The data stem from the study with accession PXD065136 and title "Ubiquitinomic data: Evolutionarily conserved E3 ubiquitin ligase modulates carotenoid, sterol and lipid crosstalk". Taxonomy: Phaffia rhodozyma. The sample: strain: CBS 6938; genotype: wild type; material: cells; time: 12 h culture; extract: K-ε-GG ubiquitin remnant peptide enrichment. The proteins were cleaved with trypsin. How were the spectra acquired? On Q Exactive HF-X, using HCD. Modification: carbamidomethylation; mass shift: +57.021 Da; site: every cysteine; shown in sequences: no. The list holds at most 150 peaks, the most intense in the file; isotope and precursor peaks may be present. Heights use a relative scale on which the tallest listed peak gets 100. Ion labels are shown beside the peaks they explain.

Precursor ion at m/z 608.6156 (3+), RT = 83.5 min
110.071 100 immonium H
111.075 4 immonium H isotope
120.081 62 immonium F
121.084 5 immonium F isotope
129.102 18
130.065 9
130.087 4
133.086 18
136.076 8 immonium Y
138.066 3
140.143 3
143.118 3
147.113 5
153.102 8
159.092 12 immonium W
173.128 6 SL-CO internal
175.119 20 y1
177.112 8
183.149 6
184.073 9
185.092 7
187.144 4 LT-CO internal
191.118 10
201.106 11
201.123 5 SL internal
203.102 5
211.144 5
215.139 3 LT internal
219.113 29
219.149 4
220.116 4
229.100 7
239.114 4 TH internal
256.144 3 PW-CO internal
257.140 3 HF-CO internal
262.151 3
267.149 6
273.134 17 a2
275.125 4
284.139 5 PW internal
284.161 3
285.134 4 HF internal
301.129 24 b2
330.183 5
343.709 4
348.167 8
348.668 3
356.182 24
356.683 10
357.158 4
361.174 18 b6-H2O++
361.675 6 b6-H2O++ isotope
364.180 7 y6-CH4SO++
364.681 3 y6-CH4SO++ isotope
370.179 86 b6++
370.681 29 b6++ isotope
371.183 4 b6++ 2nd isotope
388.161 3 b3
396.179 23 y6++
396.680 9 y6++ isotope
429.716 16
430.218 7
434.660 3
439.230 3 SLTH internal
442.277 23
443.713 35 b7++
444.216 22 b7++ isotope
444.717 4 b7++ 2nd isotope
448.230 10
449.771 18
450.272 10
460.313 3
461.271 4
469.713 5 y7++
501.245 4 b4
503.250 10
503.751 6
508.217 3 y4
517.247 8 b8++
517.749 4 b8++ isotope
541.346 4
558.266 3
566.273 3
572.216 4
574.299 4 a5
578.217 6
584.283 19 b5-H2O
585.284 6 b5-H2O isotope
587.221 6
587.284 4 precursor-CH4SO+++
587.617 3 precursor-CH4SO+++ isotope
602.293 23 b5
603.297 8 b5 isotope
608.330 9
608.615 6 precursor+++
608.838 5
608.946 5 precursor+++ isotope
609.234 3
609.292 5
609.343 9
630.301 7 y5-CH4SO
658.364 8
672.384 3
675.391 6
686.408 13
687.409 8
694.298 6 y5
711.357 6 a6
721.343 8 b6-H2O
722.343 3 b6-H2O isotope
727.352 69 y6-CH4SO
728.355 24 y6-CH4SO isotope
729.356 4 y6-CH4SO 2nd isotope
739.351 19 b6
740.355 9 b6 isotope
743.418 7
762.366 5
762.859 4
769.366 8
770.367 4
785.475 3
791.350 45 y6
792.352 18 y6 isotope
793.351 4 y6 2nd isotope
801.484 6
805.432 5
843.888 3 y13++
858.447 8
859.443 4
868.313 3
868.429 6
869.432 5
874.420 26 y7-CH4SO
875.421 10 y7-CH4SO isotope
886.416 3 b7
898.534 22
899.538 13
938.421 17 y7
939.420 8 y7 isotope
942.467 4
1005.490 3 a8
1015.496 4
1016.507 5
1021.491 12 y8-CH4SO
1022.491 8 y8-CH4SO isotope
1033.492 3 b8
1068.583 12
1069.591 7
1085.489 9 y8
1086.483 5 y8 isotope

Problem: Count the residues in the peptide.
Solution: Number of residues: 14.

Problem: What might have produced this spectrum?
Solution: HYSLTHFFPWM[Oxidation]GER
Match confidence: firm
Competing matches: n/a